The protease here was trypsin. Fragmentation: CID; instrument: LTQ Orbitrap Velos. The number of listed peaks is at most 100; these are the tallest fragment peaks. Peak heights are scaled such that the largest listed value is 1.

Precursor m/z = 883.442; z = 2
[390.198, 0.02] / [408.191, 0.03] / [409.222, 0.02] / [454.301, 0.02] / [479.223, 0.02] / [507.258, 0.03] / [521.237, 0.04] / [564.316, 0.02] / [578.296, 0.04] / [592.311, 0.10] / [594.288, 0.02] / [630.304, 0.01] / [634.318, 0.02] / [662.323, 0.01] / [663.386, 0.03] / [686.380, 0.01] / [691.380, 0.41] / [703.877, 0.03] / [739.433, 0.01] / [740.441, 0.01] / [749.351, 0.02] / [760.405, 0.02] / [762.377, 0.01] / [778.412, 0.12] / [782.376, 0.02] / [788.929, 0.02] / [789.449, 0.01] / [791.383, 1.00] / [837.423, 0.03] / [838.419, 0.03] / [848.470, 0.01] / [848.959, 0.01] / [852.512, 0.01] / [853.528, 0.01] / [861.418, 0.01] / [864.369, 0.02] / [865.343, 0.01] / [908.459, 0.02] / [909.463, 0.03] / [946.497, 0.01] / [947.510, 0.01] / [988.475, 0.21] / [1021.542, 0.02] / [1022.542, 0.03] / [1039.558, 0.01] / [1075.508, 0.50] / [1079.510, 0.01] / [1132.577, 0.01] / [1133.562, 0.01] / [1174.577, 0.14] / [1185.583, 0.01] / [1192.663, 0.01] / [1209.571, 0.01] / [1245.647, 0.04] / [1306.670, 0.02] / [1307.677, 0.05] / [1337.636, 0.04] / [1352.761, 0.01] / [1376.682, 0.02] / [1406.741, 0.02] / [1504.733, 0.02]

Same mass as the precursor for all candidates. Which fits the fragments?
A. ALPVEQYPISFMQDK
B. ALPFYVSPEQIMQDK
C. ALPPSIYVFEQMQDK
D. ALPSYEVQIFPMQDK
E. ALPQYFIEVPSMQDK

Select B (ALPFYVSPEQIMQDK).

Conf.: 0.99
Annotation:
y(3): 390.198
int PFY: 408.191
int PFYV: 507.258
y(4): 521.237
a(5): 564.316
b(5): 592.311
int PFYVS: 594.288
y(5): 634.318
a(6): 663.386
b(6): 691.380
b(7)-18: 760.405
y(6): 762.377
b(7): 778.412
y(13)-18^2: 782.376
y(13)^2: 791.383
y(8): 988.475
y(9): 1075.508
y(10): 1174.577
b(11): 1245.647
y(11): 1337.636
b(12): 1376.682
b(13): 1504.733